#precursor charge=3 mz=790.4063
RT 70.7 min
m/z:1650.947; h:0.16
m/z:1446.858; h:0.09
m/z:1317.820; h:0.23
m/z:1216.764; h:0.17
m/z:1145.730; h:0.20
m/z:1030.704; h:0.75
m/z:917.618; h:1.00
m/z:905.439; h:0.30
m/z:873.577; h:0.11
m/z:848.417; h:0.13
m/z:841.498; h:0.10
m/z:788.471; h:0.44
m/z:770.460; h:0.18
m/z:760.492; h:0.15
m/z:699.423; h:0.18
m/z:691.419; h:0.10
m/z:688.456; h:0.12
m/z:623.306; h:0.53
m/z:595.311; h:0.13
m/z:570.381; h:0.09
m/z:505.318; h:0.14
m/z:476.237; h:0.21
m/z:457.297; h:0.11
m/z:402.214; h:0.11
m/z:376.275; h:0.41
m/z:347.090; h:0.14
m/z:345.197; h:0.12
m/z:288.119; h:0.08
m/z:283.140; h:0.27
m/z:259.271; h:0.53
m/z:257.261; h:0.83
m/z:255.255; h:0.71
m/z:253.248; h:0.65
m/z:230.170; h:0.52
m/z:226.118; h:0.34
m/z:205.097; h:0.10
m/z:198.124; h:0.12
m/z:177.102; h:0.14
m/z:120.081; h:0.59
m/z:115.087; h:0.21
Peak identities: 376.275 (y1 +K[+229.1629]); 691.419 (y3 +SK[+100.0160]); 788.471 (y4 +P); 345.197 (b1 +[+229.1629]-D); 476.237 (b2 +M); 623.306 (b3 +F); 848.417 (b5 +PQ); 905.439 (b6 +G); 770.460 (y4-H2O); 595.311 (a3); 283.140 (internal PQG); 288.119 (internal TAD); 120.081 (imm(F)); 230.170 (whole tag)
Proposed peptide: [+229.1629]-DMFPQGFETADLPSK[+100.0160]K[+229.1629]
P(correct): 90%
Lower-ranked matches: nothing close
Modifications: a TMT 6/10/11-plex tag on the N-terminus, succinylation on K15 and a TMT 6/10/11-plex tag on K16; Formula: C101[13C]8H167N21[15N]2O33S; Theoretical neutral mass: 2368.2026 Da; Mass error: -2.4 ppm; Intensity explained: 35%; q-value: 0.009; Protein's organism: Pisum sativum; Measured neutral mass: 2368.197 Da; Order not shown by the fragments: P4-Q5, F7-L12, S14-K15

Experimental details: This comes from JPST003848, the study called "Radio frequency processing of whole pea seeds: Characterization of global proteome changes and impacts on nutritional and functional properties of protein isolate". The sample comes from Lathyrus oleraceus subsp. oleraceus. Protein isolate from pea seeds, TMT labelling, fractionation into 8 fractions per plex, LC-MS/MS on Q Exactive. Experimental condition: material: seed protein isolate. Digestion of the proteins employed trypsin. Instrument | Q Exactive.